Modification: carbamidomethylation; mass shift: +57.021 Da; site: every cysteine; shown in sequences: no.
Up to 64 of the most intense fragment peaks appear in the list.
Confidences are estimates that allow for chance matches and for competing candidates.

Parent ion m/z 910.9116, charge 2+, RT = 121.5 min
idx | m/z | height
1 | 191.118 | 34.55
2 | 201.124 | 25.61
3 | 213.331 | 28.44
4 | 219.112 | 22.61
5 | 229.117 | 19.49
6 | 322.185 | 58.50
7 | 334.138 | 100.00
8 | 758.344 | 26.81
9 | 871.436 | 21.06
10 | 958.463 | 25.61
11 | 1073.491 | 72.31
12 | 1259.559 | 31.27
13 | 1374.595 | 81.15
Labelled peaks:
y2 322.185
y6 758.344
y7 871.436
y8 958.463
y9 1073.491
y10 1259.559
y11 1374.595
b2 219.112
b3 334.138
a2 191.118
internal SL 201.124
internal DI 229.117
ID: FADIDWDSLTGYDFR [confident, 99%]
Mods: none
Monoisotopic mass: 1819.8053 Da
Mass error: +1.8 ppm
Share of listed intensity explained: 95%
Backbone bonds with an ion: 9 of 14
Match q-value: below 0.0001
Precursor neutral mass: 1819.809 Da
Stretches of unproven order: F1-A2, T10-D13, F14-R15

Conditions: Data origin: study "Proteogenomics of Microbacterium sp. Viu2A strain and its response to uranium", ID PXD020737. The origin of the sample is Microbacterium sp. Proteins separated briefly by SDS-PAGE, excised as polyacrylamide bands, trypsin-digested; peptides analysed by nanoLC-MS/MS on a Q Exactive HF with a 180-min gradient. Conditions of this sample: strain: Viu2A. The proteins underwent trypsin digestion. Recorded on Q Exactive HF.